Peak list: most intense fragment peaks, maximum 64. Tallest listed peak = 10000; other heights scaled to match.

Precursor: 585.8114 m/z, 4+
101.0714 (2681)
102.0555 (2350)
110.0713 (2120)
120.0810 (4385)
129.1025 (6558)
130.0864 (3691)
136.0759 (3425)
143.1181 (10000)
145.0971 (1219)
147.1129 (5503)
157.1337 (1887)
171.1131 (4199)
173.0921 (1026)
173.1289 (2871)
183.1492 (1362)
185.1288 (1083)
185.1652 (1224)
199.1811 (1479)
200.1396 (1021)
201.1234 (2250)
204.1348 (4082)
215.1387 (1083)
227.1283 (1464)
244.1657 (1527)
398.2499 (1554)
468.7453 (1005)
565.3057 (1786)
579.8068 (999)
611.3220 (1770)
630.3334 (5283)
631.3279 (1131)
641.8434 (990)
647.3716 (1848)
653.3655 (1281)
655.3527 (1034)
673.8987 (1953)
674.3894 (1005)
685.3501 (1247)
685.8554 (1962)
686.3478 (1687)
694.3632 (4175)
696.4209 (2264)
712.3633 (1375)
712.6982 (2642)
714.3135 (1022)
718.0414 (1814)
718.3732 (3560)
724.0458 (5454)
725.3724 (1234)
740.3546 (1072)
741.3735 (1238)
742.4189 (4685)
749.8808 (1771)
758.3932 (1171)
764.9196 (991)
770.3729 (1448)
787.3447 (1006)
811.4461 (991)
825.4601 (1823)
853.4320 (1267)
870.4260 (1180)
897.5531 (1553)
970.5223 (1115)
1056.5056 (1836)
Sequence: GLARLGQEQQTLNRALEEEGK (very likely, 90%)
Modifications: none | Elemental formula: C97H166N32O35 | Calculated monoisotopic mass: 2339.2193 Da | Mass error: -1.2 ppm | Cleavages seen: 9 of 20 | Species: Homo sapiens | Observed mass: 2339.216 Da | Order not shown by the fragments: G1-L2, A3-R4, L5-Q7, L12-E19
Peak labels: 101.0714 Imm-Q, 102.0555 Imm-E, 129.1025 y1-H2O, 130.0864 y1-NH3, 143.1181 a2, 147.1129 y1, 157.1337 int. LA-CO, 171.1131 b2, 185.1288 int. LA, 204.1348 y2, 215.1387 int. TL, 398.2499 b4, 468.7453 b9-NH3 2+, 579.8068 y10 2+, 630.3334 y11 2+, 685.8554 y12-NH3 2+, 694.3632 y12 2+, 696.4209 b7, 724.0458 y19 3+, 749.8808 y13-NH3 2+, 758.3932 y13 2+, 825.4601 b8

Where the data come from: Origin (species): Homo sapiens. The sample: method: Q Exactive, LC-MS/MS. The proteins had been digested by trypsin. Tandem mass spectra were obtained by HCD.